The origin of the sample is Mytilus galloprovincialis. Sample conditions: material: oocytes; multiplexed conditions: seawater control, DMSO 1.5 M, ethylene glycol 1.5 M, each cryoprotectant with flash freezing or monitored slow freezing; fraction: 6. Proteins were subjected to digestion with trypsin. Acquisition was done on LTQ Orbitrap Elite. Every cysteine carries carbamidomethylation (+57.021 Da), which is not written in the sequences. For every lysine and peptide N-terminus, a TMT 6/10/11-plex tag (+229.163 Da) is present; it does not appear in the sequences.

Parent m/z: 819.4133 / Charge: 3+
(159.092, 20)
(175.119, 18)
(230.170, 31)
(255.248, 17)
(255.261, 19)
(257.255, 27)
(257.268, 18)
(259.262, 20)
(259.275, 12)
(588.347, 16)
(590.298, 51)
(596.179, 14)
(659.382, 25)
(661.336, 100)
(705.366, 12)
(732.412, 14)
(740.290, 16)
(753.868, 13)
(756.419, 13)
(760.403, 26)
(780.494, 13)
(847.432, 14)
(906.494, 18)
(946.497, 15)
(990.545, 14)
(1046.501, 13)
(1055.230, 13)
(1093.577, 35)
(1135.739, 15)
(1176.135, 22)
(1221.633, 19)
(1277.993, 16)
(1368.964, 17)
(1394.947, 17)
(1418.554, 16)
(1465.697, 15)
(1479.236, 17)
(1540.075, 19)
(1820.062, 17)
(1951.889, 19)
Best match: STGDAVSDTTAQFTWAVSNLR 0.99
Mods: only the fixed ones
Molecular formula: C103[13C]4H167N28[15N]O37
Monoisotopic mass: 2455.2182 Da
Share of listed intensity explained: 47%
Bond coverage: 10 of 20
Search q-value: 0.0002
Order not fixed by the main ion series: S1-D4, D8-A11, T14-W15, V17-L20
Peak identities: 175.12 -> y1; 588.35 -> y5; 659.38 -> y6; 946.50 -> y8; 1093.58 -> y9; 1221.63 -> y10; 590.30 -> b4; 661.34 -> b5; 760.40 -> b6; 847.43 -> b7; 732.41 -> a6; 159.09 -> immonium W; 230.17 -> tag ion